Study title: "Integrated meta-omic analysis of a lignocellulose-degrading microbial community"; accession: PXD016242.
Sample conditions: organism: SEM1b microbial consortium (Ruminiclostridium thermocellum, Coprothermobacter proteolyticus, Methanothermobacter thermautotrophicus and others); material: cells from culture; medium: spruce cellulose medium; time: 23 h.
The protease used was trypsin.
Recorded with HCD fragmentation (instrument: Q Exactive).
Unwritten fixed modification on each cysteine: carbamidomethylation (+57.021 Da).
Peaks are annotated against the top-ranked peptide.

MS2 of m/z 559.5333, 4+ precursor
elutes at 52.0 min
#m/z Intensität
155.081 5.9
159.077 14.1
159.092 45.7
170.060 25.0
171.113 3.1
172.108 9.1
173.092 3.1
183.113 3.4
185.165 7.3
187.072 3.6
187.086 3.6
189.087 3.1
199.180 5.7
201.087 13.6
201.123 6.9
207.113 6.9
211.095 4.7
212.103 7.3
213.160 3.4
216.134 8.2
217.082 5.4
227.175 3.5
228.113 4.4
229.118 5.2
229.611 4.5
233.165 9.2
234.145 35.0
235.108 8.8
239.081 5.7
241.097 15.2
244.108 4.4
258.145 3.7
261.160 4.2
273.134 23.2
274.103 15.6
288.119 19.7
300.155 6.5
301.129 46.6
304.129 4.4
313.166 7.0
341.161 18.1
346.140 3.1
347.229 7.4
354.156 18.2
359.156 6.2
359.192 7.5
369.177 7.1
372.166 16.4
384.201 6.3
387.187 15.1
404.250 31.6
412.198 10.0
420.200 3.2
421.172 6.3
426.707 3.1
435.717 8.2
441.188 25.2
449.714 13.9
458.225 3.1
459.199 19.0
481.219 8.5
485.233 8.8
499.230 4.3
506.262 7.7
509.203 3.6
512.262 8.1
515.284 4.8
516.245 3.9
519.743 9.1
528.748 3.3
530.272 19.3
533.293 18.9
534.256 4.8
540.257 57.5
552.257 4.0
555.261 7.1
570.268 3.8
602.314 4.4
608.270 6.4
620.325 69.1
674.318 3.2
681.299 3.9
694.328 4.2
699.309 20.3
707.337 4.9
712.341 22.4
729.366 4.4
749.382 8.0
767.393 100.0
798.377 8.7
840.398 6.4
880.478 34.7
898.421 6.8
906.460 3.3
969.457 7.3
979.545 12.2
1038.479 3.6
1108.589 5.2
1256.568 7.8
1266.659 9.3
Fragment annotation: internal PG at 155.081 | internal AS at 159.077 | immonium W at 159.092 | internal GL at 171.113 | internal AE-CO at 173.092 | internal LS-H2O at 183.113 | internal VI-CO at 185.165 | internal EG at 187.072 | internal SE-CO at 189.087 | internal AE at 201.087 | internal LS at 201.123 | internal YA-CO at 207.113 | internal VI at 213.160 | y2-H2O at 216.134 | internal SE at 217.082 | internal EV at 229.118 | internal IF-CO at 233.165 | y2 at 234.145 | internal YA at 235.108 | internal GW at 244.108 | y5-H2O^2 at 258.145 | internal IF at 261.160 | a2 at 273.134 | internal SEG at 274.103 | internal SAE at 288.119 | internal AEV at 300.155 | b2 at 301.129 | internal PGW at 341.161 | y3 at 347.229 | b3-H2O at 354.156 | internal ASAE at 359.156 | b3 at 372.166 | y7^2 at 384.201 | internal SAEV at 387.187 | y4 at 404.250 | internal PGWA at 412.198 | internal FSEG at 421.172 | b4-H2O at 441.188 | b8^2 at 449.714 | b4 at 459.199 | b9^2 at 485.233 | internal PGWAS at 499.230 | y5-H2O at 515.284 | b10-H2O^2 at 519.743 | b10^2 at 528.748 | y5 at 533.293 | b5-H2O at 540.257 | b11-H2O^2 at 555.261 | internal PGWASA at 570.268 | y6-H2O at 602.314 | y6 at 620.325 | b7-H2O at 694.328 | b7 at 712.341 | y7-H2O at 749.382 | y7 at 767.393 | y8 at 880.478 | b8 at 898.421 | b9 at 969.457 | y9 at 979.545 | b10-H2O at 1038.479 | y10 at 1108.589 | b12 at 1256.568 | y12 at 1266.659
Interpretation: HYASVPGWASAEVIFSEGLSK
P(correct): 99%
Mods: none | Elemental formula: C103H151N25O31 | Error: +1.5 ppm | Share of listed intensity explained: 78% | Protein match: Extracellular solute-binding protein family 1 (Cthe_1020, A3DE73) | Residues: 402-422 | Protein's organism: Acetivibrio thermocellus | Neutral mass: 2234.104 Da | Order not shown by the fragments: H1-Y2, V5-G7, S20-K21